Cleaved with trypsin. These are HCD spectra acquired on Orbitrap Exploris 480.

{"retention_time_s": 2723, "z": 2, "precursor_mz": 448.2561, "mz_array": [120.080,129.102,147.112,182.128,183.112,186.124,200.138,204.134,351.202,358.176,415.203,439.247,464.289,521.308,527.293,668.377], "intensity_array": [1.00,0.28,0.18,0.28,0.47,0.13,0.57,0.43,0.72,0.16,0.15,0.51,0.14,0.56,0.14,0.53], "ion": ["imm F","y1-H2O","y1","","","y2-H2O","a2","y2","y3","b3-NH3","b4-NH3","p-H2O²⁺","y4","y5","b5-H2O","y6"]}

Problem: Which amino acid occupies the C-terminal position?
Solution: Lysine, i.e. K.

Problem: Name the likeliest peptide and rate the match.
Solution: QVFGIFGK
Estimated confidence: secure

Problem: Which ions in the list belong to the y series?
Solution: y1, y2, y3, y4, y5 and y6.

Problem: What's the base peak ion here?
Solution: What appears at m/z 120.080 is imm F, namely the immonium ion of phenylalanine.

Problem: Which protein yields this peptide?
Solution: Protein cuti-1 (cuti-1, O02051), residues 133 to 140.